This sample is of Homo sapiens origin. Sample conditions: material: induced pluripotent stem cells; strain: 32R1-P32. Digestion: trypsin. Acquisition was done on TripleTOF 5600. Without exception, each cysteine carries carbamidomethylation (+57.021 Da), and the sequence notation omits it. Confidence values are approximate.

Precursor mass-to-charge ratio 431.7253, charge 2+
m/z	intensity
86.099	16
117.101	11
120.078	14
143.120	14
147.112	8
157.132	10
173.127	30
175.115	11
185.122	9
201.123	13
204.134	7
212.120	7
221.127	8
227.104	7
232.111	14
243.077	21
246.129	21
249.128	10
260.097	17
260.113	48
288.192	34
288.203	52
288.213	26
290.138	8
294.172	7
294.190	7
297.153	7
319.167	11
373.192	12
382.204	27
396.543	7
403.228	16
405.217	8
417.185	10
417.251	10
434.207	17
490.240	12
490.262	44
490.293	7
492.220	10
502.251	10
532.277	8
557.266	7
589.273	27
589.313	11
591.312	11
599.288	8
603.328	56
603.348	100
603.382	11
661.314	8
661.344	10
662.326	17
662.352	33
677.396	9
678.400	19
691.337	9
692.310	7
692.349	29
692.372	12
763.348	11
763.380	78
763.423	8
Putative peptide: VCISDLR (confidence 50%); alternatively VCLSDLR (confidence 50%)
Neutral mass: 861.436 Da
Ions assigned (first sequence): a2 232.11; y2 288.20; b3 373.19; y3 403.23; y4 490.26; y5 603.35; y6 763.38